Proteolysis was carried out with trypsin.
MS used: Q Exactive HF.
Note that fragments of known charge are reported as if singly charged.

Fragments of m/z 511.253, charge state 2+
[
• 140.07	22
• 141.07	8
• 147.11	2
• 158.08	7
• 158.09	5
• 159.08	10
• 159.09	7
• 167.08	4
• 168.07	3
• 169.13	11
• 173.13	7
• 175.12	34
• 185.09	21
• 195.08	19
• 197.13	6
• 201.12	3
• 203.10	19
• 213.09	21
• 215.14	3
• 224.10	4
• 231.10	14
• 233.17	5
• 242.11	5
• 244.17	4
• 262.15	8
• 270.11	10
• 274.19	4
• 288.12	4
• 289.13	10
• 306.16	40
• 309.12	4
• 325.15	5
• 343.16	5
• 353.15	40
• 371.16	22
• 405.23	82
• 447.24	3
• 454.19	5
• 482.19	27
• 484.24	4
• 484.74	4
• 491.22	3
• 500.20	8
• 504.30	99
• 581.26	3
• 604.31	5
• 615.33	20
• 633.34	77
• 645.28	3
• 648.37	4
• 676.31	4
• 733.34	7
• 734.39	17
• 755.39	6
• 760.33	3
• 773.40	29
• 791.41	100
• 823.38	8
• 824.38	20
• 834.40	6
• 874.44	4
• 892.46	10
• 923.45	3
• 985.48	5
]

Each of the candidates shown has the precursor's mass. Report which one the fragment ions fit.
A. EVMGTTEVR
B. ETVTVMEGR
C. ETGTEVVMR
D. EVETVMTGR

C, sequence ETGTEVVMR. In terms of matched b and y ions, the counts are 3 for A, 4 for B, 10 for C and 2 for D.

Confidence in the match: confident
Explained peaks: int(TG-H2O) at 141.07; y1-NH3 at 158.09; int(TG) at 159.08; y1 at 175.12; a2 at 203.10; b2-H2O at 213.09; b2 at 231.10; b3-H2O at 270.11; b3 at 288.12; y2-NH3 at 289.13; y2 at 306.16; b4-H2O at 371.16; y3 at 405.23; b5-H2O at 500.20; y4 at 504.30; y5-H2O at 615.33; y5 at 633.34; y6 at 734.39; y7-H2O at 773.40; y7 at 791.41; y8-H2O at 874.44; y8 at 892.46